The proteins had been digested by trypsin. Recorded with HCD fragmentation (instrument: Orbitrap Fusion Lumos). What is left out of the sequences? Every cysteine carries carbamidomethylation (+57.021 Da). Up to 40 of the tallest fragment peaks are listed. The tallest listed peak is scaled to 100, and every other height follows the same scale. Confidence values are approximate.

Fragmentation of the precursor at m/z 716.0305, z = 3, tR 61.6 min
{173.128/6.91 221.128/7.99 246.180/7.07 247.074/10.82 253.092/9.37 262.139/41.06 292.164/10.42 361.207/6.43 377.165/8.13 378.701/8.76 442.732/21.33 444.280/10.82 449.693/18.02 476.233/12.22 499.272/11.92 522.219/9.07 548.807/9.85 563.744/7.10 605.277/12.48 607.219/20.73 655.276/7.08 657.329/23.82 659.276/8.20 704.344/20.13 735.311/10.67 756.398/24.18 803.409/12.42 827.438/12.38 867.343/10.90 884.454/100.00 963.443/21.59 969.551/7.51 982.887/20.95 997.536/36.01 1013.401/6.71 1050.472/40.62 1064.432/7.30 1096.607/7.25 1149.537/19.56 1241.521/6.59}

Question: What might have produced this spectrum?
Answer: NRADSIVAGIVSCVVEDDVK, probability 99%

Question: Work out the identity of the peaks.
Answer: 884.454 (b9), 1050.472 (y9), 997.536 (b10), 756.398 (b7), 657.329 (b6), 963.443 (y8), 442.732 (b9++), 704.344 (y6), 1149.537 (y10), 605.277 (y5), 803.409 (y7), 827.438 (b8), 476.233 (y4), 499.272 (b10++), 548.807 (b11++), 378.701 (b7++), 1096.607 (b11), 246.180 (y2), 361.207 (y3)

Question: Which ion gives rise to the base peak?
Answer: m/z 884.454, ion b9, the first 9 residues (NRADSIVAG), charge 1+.